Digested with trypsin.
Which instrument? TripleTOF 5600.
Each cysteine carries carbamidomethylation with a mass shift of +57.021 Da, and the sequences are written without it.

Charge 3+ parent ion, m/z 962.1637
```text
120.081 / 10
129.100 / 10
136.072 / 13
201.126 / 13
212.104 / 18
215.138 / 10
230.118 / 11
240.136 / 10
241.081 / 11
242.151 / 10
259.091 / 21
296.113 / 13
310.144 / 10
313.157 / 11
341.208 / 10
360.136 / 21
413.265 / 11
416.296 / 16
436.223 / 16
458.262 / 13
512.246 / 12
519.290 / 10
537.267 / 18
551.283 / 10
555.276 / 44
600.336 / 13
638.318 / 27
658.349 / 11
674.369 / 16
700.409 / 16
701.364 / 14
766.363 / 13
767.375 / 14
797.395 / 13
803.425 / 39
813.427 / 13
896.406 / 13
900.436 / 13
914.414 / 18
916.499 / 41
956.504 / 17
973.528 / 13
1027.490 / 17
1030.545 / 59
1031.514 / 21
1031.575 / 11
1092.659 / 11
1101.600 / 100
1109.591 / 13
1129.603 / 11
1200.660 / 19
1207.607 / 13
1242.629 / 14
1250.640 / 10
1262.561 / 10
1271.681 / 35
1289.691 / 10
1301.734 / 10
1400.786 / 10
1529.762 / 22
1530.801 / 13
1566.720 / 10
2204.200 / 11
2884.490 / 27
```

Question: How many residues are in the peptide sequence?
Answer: Length: 25 residues.

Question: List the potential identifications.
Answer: [-17.0265]-QLTQTTEEIKSLEEAVANLEEELRK [almost certain]

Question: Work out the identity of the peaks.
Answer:
* 1101.600 = y9
* 1030.545 = y8
* 555.276 = b5
* 916.499 = y7
* 803.425 = y6
* 1271.681 = y11
* 638.318 = b6-18
* 1529.762 = y13
* 259.091 = EE internal
* 1200.660 = y10
* 537.267 = b5-18
* 914.414 = b8
* 1027.490 = b9
* 956.504 = prec-17(3+)
* 416.296 = y3
* 436.223 = b4-18
* 1242.629 = b11
* 813.427 = y14-17(2+)
* 1207.607 = y21-17(2+)
* 458.262 = EIKS internal
* 896.406 = b8-18
* 241.081 = EE-18 internal
* 129.100 = y1-18
* 215.138 = LT internal
* 242.151 = AVA internal

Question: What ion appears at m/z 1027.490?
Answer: At m/z 1027.490 the ion is b9, which denotes the first 9 residues (QLTQTTEEI), charge 1+.